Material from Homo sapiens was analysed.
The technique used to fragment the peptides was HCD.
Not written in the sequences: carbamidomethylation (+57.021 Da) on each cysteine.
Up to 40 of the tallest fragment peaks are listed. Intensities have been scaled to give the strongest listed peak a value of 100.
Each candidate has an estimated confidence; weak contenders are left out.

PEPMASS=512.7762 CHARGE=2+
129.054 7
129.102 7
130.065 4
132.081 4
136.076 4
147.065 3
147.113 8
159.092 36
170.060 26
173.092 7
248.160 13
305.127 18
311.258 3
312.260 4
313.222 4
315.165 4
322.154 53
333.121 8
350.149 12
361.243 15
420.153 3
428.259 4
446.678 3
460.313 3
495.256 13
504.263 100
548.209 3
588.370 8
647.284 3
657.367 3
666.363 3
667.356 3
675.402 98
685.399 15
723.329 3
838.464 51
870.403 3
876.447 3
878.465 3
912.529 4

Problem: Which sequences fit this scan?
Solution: WYSQVITK 99%

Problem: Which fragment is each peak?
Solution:
| m/z | ion |
|---|---|
| 147.113 | y1 +K |
| 248.160 | y2 +T |
| 361.243 | y3 +I |
| 460.313 | y4 +V |
| 588.370 | y5 +Q |
| 675.402 | y6 +S |
| 838.464 | y7 +Y |
| 350.149 | b2 +WY |
| 129.102 | y1-H2O |
| 548.209 | b4-NH3 |
| 647.284 | b5-NH3 |
| 322.154 | a2 |
| 504.263 | precursor-NH3^2 |
| 315.165 | int(SQV) |
| 136.076 | Y immonium |
| 159.092 | W immonium |

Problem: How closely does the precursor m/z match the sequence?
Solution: That is an error of -1.1 ppm, since the calculated m/z is 512.7767.